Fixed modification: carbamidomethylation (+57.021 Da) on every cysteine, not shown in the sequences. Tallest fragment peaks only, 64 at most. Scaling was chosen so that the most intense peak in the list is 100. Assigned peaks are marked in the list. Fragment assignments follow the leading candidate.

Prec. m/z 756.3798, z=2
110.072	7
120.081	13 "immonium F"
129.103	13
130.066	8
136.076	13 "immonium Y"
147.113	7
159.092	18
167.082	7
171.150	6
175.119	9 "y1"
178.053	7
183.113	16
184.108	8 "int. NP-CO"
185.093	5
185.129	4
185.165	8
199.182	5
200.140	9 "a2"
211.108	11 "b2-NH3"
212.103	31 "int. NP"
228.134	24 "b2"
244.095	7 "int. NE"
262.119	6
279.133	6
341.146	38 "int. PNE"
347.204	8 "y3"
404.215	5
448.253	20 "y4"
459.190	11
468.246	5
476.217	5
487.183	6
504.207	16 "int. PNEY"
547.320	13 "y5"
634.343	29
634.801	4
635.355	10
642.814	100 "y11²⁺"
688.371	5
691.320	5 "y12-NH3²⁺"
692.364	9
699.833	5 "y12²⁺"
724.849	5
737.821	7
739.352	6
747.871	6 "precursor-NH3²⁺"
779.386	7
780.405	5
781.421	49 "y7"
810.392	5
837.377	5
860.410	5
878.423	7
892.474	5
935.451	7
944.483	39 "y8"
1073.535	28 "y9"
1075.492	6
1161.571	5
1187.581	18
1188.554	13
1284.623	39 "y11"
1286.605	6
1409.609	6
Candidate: LNPNEYFSVTTAR [0.99]
PTMs: none; Precursor error: +2.3 ppm; Matched intensity: 60%; Order not fixed by the main ion series: P3-N4, F7-S8, T11-A12

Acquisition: The sample material stems from Saccharomyces cerevisiae. Conditions of this sample: treatment: anti-FLAG pull-down (bait Xrn1-FLAG); extract: SDS-PAGE in-gel tryptic digest. Digestion of the proteins employed trypsin. Mass spectrometer Q Exactive, fragmentation HCD.